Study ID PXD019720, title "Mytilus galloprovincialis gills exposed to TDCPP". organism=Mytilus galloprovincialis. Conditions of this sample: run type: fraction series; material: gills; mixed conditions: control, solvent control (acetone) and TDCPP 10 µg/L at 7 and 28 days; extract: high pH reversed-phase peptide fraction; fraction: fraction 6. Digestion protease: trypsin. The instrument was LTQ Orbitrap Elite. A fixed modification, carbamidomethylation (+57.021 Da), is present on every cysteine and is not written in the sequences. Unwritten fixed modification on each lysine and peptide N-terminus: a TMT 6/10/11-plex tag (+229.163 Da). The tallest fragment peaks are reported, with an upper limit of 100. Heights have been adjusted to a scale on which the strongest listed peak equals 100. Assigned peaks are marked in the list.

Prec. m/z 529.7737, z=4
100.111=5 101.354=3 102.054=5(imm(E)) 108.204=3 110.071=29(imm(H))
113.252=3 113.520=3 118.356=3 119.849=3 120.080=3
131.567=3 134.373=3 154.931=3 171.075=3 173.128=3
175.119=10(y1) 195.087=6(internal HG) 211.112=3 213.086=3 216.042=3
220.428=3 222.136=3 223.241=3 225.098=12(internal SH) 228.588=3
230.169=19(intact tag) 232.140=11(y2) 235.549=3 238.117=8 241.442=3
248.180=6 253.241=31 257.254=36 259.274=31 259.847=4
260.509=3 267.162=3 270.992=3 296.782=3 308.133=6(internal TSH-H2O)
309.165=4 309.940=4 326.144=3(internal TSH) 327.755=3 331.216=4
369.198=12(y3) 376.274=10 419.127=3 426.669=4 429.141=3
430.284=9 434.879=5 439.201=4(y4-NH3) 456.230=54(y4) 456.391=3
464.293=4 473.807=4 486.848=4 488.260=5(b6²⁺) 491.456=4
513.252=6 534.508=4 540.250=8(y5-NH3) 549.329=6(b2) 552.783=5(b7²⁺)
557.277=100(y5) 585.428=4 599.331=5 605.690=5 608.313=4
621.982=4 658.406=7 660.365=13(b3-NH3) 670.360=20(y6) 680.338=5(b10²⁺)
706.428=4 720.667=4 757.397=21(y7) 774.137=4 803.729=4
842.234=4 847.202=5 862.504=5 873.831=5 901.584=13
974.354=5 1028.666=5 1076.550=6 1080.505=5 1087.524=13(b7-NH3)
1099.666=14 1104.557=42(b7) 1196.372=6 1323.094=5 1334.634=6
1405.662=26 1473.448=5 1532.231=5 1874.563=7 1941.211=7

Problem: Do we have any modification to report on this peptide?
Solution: None.

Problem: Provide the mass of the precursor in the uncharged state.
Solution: First m/z − 1.00728, then × 4: 2115.066 Da.

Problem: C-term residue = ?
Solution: That is arginine (R).

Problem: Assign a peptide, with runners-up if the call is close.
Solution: YRQPNSEPGTSITSHGR - 99%

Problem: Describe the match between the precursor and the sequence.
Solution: theoretical_mz=529.7738; error=-0.2 ppm.

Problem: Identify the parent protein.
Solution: Transglutaminase 1 (MGAL_10B017019, A0A8B6CK43), residues 43 to 59.

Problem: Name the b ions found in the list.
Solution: b2, b6, b7 and b10.

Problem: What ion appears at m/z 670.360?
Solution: The ion at m/z 670.360 is y6, corresponding to the last 6 residues (ITSHGR), charge 1+.